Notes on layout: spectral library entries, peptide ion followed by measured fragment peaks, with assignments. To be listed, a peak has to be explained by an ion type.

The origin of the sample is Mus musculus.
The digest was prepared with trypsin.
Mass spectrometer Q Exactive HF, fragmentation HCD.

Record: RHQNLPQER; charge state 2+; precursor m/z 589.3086
157.107	27	y(1)-H2O
158.092	9	y(1)-NH3
175.118	100	y(1)
226.117	21	int(PQ)
266.124	6	int(HQ)
277.139	10	b(2)-NH3
422.225	6	b(3)
511.267	5	y(8)++
512.243	7	y(4)-NH3
529.274	9	y(4)
536.260	5	b(4)
580.797	59	prec-NH3++
621.356	17	a(5)
649.349	28	b(5)
874.468	7	b(7)
884.451	19	y(7)
1003.502	10	b(8)
1021.511	32	y(8)
Estimated probability: 99%